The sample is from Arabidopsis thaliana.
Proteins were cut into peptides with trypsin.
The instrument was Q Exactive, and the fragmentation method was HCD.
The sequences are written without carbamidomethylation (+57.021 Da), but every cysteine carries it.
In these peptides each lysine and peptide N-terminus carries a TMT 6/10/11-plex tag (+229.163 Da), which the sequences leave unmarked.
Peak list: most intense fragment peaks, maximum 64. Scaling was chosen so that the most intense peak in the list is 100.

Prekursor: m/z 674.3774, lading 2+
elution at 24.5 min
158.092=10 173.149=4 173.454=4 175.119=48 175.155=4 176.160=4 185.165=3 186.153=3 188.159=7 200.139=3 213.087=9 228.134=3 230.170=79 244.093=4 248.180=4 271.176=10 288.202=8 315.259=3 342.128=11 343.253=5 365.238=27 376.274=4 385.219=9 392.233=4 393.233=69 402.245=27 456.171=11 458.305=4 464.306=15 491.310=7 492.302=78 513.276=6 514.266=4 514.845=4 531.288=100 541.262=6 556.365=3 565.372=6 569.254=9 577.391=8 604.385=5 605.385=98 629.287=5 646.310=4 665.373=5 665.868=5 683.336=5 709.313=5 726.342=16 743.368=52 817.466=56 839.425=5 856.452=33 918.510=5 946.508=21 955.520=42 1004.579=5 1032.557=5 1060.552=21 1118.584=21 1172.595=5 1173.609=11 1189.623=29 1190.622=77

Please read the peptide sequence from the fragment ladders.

The neutral mass calculated from the precursor m/z 674.3774 and charge 2+ is 1346.740 Da.

y ladder, starting at 19.018 for water plus a proton, read from the C-terminus:
y1 175.119: +156.101 = R
y2 288.202: +113.083 = L/I
y3 402.245: +114.043 = N
y4 531.288: +129.043 = E
y5 646.310: +115.022 = D
y6 743.368: +97.058 = P
y7 856.452: +113.084 = L/I
y8 955.520: +99.068 = V
End of the y ladder to MH+: 392.23 = Y with the terminal +229.16

Start at 1.007 (a proton) and follow the b series from the N-terminus:
b1 393.233: +392.226 = Y with the terminal +229.16
b2 492.302: +99.069 = V
b3 605.385: +113.083 = L/I
b5 817.466: +212.081 = maybe D + P; order not shown
b6 946.508: +129.042 = E
b7 1060.552: +114.044 = N
How far from the last b ion to MH+ minus water? 269.18 = maybe L/I + R; order not shown

The matching sequence is YVLPDENLR, which has a calculated mass of 1346.740 Da. The masses do not tell L from I, so that choice is not read from the ladders.

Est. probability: 99%
Peak identities: 531.288 (y4); 605.385 (b3); 230.170 (tag ion); 492.302 (b2); 393.233 (b1); 817.466 (b5); 743.368 (y6); 175.119 (y1); 955.520 (y8); 856.452 (y7); 402.245 (y3); 365.238 (a1); 1060.552 (b7); 946.508 (b6); 726.342 (y6-17); 464.306 (a2); 456.171 (int PDEN); 342.128 (int PDE); 158.092 (y1-17); 271.176 (y2-17); 213.087 (int PD); 385.219 (y3-17); 569.254 (int PDENL); 577.391 (a3); 288.202 (y2); 513.276 (y4-18); 839.425 (y7-17); 665.868 (precursor-17(2+)); 1032.557 (a7); 918.510 (a6); 629.287 (y5-17); 665.373 (precursor-18(2+)); 244.093 (int EN); 646.310 (y5); 514.266 (y4-17); 200.139 (int NL-28); 228.134 (int NL)